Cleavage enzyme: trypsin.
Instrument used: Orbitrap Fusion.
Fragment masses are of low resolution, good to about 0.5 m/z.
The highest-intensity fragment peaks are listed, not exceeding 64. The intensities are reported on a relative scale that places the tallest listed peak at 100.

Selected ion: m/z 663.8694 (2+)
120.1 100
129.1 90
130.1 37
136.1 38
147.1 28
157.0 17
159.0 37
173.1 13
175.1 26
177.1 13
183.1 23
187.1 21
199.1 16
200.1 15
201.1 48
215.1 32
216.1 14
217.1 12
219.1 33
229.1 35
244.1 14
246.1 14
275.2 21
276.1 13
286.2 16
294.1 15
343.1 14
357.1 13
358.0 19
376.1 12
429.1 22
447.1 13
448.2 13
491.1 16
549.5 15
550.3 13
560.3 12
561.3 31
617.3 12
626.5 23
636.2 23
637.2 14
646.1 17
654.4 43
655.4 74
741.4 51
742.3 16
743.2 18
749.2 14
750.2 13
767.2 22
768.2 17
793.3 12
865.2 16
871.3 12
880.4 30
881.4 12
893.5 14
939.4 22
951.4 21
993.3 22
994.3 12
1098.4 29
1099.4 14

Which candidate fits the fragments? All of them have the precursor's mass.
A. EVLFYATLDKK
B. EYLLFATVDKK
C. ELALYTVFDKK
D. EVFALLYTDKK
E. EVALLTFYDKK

D = EVFALLYTDKK. Counting the matched b and y ions gives 5 for A, 2 for B, 3 for C, 13 for D and 5 for E.

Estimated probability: 99%
Fragment assignments: 120.1 = immonium F | 129.1 = y1-H2O | 201.1 = a2 | 654.4 = y5 | 136.1 = immonium Y | 229.1 = b2 | 880.4 = y7 | 1098.4 = y9 | 147.1 = y1 | 636.2 = y5-H2O | 767.2 = y6 | 429.1 = b4-H2O | 951.4 = y8 | 275.2 = y2 | 358.0 = b3-H2O | 491.1 = y4 | 1099.4 = y9+i | 447.1 = b4 | 881.4 = y7+i | 376.1 = b3 | 560.3 = b5